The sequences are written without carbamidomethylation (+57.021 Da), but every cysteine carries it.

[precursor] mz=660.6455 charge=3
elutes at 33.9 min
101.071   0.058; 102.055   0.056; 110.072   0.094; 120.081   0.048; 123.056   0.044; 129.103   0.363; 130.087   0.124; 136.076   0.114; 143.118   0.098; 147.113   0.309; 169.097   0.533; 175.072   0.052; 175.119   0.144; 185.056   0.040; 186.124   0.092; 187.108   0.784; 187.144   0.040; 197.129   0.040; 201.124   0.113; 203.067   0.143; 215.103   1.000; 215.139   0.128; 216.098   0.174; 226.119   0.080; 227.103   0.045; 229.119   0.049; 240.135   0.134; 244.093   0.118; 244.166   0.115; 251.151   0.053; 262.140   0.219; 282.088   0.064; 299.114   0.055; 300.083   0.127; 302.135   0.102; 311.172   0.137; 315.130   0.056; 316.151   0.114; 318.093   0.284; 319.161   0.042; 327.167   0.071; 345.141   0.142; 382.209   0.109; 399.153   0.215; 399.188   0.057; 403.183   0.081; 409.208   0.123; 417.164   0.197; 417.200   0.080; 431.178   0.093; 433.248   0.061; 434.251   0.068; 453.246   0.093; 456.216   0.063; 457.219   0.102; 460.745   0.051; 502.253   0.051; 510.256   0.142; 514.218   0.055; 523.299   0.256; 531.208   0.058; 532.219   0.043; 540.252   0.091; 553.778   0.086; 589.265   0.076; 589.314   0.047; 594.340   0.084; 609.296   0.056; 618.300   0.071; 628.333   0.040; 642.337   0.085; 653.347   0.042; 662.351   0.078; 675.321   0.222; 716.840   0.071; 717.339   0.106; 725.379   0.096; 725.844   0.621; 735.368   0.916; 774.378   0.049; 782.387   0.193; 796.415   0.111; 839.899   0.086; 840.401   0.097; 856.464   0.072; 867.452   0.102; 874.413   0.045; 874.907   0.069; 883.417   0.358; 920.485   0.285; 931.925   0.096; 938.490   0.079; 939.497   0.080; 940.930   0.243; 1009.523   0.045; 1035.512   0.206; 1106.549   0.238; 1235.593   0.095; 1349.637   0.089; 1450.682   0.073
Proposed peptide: VDSDITNEADGKPQTFDK
Match confidence: confident, 99%
Alternative assignments: none found
Mods: none
Bonds covered: 15 of 17
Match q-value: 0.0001
From protein: Interferon-inducible GTPase 1 (Iigp1, Q9QZ85)
Position in protein: 185-202
Species: Mus musculus
Order not shown by the fragments: G11-K12, P13-Q14
Peak labels:
- 147.113: y1 +K
- 262.140: y2 +D
- 409.208: y3 +F
- 510.256: y4 +T
- 735.368: y6 +PQ
- 920.485: y8 +GK
- 460.745: y8 2+
- 1035.512: y9 +D
- 1106.549: y10 +A
- 553.778: y10 2+
- 1235.593: y11 +E
- 618.300: y11 2+
- 1349.637: y12 +N
- 675.321: y12 2+
- 1450.682: y13 +T
- 725.844: y13 2+
- 782.387: y14 2+ +I
- 839.899: y15 2+ +D
- 883.417: y16 2+ +S
- 940.930: y17 2+ +D
- 215.103: b2 +VD
- 302.135: b3 +S
- 417.164: b4 +D
- 129.103: y1-H2O
- 130.087: y1-NH3
- 609.296: y11-H2O 2+
- 716.840: y13-H2O 2+
- 874.413: y16-H2O 2+
- 874.907: y16-NH3 2+
- 931.925: y17-H2O 2+
- 399.153: b4-H2O
- 187.108: a2
- 175.072: internal DS-CO
- 185.056: internal DS-H2O
- 186.124: internal GK
- 187.144: internal IT-CO
- 197.129: internal IT-H2O
- 201.124: internal DI-CO
- 203.067: internal DS
- 215.139: internal IT
- 216.098: internal TN
- 226.119: internal PQ
- 229.119: internal DI
- 244.093: internal NE
- 300.083: internal DSD-H2O
- 315.130: internal NEA
- 316.151: internal SDI
- 318.093: internal DSD
- 327.167: internal PQT
- 345.141: internal TNE
- 417.200: internal SDIT
- 431.178: internal DSDI
- 589.265: internal PQTFD
- 101.071: imm Q
- 102.055: imm E
- 120.081: imm F
- 717.339: y13-H2O 2+ isotope
- 840.401: y15 2+ isotope

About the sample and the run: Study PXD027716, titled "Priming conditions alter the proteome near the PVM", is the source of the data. The analysed material came from Mus musculus. The sample: strain: T. gondii ME49 expressing GFP and luciferase; material: bone marrow-derived dendritic cells; treatment: Toxoplasma gondii infection; time: 2 h post-infection. The proteins were cleaved with trypsin. Run on Q Exactive HF, fragmented with HCD.